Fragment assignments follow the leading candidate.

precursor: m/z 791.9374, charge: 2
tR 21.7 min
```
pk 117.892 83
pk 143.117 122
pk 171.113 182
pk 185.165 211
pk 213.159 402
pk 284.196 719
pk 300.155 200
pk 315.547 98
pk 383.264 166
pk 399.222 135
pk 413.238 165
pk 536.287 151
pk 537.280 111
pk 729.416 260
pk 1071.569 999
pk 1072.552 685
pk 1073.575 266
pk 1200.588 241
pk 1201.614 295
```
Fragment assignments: 729.416 is y7; 1071.569 is y11; 536.287 is y11^2; 213.159 is b2 +VI; 284.196 is b3 +A; 383.264 is b4 +V; 185.165 is a2; 143.117 is int(AV-CO); 171.113 is int(AV); 300.155 is int(AVE); 413.238 is int(IAVE)
Assignment: VIAVEPTGSPVLSEGK
Probability correct: 0.90
Formula: C70H119N17O24 | Explained intensity: 65% | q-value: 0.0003 | Measured neutral mass: 1581.860 Da | Order not shown by the fragments: V1-I2, P6-S9, P10-K16

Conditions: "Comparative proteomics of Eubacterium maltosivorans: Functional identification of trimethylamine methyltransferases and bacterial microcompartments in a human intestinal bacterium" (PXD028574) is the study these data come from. Derived from Eubacterium maltosivorans. Eubacterium maltosivorans, a human gut bacterium, was grown on different quaternary amines (carnitine, choline, betaine) and a further condition to identify proteins such as trimethylamine methyltransferases and bacterial microcompartment proteins involved in their degradation. Each condition was done in two biological replicates and analysed by shotgun proteomics. The sample: material: cells; medium: basal medium with 2.5 g/L peptone and 2.5 g/L yeast extract; treatment: carnitine; dose: 20 mM; time: late exponential phase. Digested with trypsin. Acquisition details: instrument Orbitrap Exploris 480, fragmentation HCD.